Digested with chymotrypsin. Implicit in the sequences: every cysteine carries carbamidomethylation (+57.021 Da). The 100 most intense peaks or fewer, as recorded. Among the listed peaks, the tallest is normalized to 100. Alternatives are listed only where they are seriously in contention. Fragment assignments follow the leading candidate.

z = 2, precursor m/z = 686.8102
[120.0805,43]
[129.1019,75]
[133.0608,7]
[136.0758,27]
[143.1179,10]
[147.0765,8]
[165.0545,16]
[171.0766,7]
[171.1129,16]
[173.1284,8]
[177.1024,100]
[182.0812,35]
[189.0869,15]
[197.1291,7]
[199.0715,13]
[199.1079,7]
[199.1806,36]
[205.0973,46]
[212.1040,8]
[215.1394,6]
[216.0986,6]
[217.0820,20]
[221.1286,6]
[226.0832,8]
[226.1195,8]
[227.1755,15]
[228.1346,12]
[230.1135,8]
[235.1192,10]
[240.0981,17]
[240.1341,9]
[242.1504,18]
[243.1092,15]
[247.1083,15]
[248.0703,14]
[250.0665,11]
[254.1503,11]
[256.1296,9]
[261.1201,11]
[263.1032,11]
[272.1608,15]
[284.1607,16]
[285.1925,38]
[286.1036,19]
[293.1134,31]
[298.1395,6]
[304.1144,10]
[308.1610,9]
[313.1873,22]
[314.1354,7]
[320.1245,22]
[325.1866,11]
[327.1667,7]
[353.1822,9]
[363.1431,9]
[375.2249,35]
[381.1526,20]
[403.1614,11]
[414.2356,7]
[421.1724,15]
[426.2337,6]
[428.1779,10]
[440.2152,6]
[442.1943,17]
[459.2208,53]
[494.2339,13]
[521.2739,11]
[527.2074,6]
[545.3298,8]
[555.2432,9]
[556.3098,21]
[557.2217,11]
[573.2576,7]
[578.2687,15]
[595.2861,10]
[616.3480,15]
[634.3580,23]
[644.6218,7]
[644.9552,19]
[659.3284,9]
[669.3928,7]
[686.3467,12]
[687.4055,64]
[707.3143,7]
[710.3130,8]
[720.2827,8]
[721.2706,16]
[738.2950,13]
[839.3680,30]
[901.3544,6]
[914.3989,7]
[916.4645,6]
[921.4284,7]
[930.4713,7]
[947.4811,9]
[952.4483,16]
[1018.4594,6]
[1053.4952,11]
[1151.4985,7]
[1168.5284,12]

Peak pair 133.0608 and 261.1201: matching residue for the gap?
Observed 128.0593, residue mass 128.0586, matched to glutamine (Q).

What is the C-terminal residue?
Asparagine, written N.

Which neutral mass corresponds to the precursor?
1371.606 Da, which is the difference m/z − 1.00728 multiplied by 2.

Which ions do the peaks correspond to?
177.1024 a2, 459.2208 y4, 205.0973 b2, 120.0805 immonium F, 839.3680 y7, 320.1245 b3, 381.1526 internal NEH, 442.1943 y4-NH3, 952.4483 y8, 578.2687 y5-H2O, 243.1092 y2-H2O, 421.1724 b4, 494.2339 internal LNEH, 1168.5284 y10, 261.1201 y2, 403.1614 b4-H2O, 1053.4952 y9, 363.1431 internal NEH-H2O, 1151.4985 y10-NH3, 914.3989 b8, 327.1667 internal PTQ, 707.3143 y6-H2O, 133.0608 y1

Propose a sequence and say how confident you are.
{"GFDTLNEHPTQN": "very high"}

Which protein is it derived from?
carnitine O-palmitoyltransferase (cpt-1, Q9U2F2), residues 257 to 268.

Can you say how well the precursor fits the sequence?
Theoretical m/z = 686.8100, thus error = +0.2 ppm.

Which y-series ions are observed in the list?
y1, y2, y4, y7, y8, y9 and y10.

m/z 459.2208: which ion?
At m/z 459.2208: y4, corresponding to the last 4 residues (PTQN), charge 1+.